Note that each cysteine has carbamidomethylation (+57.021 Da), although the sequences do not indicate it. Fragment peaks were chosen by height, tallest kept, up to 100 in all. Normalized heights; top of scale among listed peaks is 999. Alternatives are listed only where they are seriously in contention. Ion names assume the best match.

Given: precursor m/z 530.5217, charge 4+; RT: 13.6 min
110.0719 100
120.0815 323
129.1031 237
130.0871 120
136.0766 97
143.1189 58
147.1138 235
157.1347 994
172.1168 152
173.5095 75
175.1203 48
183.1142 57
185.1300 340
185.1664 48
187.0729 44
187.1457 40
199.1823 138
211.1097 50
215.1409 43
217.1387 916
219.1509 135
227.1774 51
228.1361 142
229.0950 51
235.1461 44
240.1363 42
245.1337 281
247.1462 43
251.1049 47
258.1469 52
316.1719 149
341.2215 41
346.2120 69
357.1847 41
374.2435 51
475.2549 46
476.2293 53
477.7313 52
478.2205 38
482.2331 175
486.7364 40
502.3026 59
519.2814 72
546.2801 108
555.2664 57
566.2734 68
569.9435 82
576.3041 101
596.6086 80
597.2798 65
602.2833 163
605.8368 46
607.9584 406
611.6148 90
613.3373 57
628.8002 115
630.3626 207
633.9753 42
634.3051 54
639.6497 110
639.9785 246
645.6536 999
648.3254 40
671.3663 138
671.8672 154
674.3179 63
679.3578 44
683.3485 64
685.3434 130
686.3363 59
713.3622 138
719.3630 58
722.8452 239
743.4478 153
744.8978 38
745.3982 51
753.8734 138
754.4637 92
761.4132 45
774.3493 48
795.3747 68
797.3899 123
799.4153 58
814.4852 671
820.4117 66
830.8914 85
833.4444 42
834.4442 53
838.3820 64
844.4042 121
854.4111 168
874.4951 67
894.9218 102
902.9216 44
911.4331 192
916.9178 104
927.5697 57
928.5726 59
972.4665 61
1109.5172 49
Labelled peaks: 110.0719 = Imm-H, 120.0815 = Imm-F, 129.1031 = y1-H2O, 130.0871 = y1-NH3, 147.1138 = y1, 157.1347 = a2, 185.1300 = b2, 199.1823 = int(LL-CO), 227.1774 = int(LL), 228.1361 = int(LN), 229.0950 = int(NN), 258.1469 = y2-NH3, 341.2215 = int(LLN), 346.2120 = y3, 357.1847 = y6²⁺, 475.2549 = y4, 477.7313 = y8-H2O²⁺, 478.2205 = y8-NH3²⁺, 486.7364 = y8²⁺, 555.2664 = y9²⁺, 569.9435 = y14³⁺, 576.3041 = y5, 607.9584 = y15³⁺, 613.3373 = b6, 628.8002 = y10²⁺, 645.6536 = y16³⁺, 683.3485 = y17³⁺, 685.3434 = y11²⁺, 713.3622 = y6, 753.8734 = y12²⁺, 797.3899 = y13²⁺, 844.4042 = y7, 854.4111 = y14²⁺, 902.9216 = y15-NH3²⁺, 911.4331 = y15²⁺, 972.4665 = y8, 1109.5172 = y9
Proposed peptides:
1. ALLNNSHLFHQMHTEAQK: 0.99
Modified residues: none | Formula: C92H143N29O27S | Matched intensity: 48% | Backbone bonds with an ion: 16 of 17 | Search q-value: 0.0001 | Organism: Saccharomyces cerevisiae | Observed mass: 2118.058 Da | Stretches of unproven order: A16-Q17

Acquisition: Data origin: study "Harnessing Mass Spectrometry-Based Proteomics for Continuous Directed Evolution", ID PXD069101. The sample comes from Saccharomyces cerevisiae. Conditions of this sample: method: nano C18 LC, Orbitrap Fusion DDA, label-free. The sample was digested using trypsin. How were the ions fragmented? By HCD.